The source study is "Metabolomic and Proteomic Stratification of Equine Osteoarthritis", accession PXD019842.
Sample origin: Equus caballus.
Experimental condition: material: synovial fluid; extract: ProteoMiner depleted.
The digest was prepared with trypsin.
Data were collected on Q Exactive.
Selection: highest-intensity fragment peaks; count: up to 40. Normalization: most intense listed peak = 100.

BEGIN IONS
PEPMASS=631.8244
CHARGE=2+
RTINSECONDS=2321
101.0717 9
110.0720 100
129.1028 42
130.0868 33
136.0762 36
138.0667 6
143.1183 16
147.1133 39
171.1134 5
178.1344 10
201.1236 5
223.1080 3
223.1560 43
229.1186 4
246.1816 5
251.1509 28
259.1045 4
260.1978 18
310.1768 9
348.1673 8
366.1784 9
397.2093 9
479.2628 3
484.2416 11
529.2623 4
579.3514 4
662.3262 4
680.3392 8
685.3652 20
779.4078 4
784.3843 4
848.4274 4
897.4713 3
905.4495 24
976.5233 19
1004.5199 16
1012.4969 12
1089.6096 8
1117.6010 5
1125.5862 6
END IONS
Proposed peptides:
1. HLDLSNVSSYK (high, 99%)
Molecular formula: C55H87N15O19
Mass error: +3.2 ppm
Matched intensity: 71%
Backbone bonds with an ion: 9 of 10
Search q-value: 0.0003
Residues whose order the peaks leave open: S5-N6
Ions assigned: imm(H) (110.0720), y1-H2O (129.1028), y1-NH3 (130.0868), imm(Y) (136.0762), y1 (147.1133), int(LS) (201.1236), a2 (223.1560), int(LD) (229.1186), b2 (251.1509), y2 (310.1768), b3-H2O (348.1673), b3 (366.1784), y3 (397.2093), b4 (479.2628), y4 (484.2416), b6-H2O (662.3262), b6 (680.3392), b7 (779.4078), y7 (784.3843), b8-H2O (848.4274), y8 (897.4713), y9 (1012.4969), y10 (1125.5862)
Likely interfering peptide: RTIAQDYGVLK (2+, m/z 632.36): y2 (260.1978), y5 (579.3514), b6 (685.3652), b8 (905.4495), b9 (1004.5199), b10 (1117.6010)